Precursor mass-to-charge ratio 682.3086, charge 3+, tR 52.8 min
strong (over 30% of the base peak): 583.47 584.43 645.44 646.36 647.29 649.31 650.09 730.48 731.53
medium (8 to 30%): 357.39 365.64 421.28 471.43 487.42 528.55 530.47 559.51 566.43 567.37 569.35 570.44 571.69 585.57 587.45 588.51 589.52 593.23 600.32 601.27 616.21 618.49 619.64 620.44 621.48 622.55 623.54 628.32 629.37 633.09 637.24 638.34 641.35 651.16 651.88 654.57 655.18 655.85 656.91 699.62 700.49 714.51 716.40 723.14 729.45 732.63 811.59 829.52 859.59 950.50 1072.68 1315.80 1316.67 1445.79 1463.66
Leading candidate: QETEVELY[+79.9663]NEFPEPIK
Reliability: near certain, 99%
Mods: phosphorylation on Y8 | Molecular formula: C89H134N19O34P | Theoretical neutral mass: 2043.9078 Da | Precursor error: -1.9 ppm | Explained intensity: 34% | Bond coverage: 8 of 15 | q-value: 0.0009 | From protein: Ras-related protein Rab-7a (RAB7A, P51149) | Location: 176-191 | Organism: Homo sapiens
Assigned peaks: 357.39 y3, 583.47 y5, 730.48 y6, 859.59 y7, 487.42 y8++, 587.45 b5, 716.40 b6, 829.52 b7, 1072.68 b8, 566.43 y5-NH3, 569.35 b5-H2O, 811.59 b7-H2O, 649.31 b10-H2O++, 584.43 y5 isotope

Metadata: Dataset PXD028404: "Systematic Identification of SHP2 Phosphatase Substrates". Sample from Homo sapiens. The study identifies direct substrates of the tyrosine phosphatase SHP2 (PTPN11) by combining three phosphoproteomic experiments in SHP2-knockout HEK293 cells re-expressing wild-type or substrate-trapping (C459S/D425A) SHP2 after EGF stimulation. The experiments are pull-down of the trapping mutant complex, global phosphotyrosine profiling, and an in vitro dephosphorylation assay of vanadate-released trapped substrates. DOK1 pull-downs were used for validation. Experimental condition: strain: HEK293 SHP2 knockout; material: cells; genotype: SHP2 C459S/D425A substrate-trapping mutant; treatment: EGF; extract: global, PT66 phosphotyrosine antibody and PolyMAC enrichment. Protein cleavage by trypsin. Fragment spectra were generated by CID and measured on LTQ Orbitrap Velos. The fragment scans are low resolution (about ±0.5 m/z).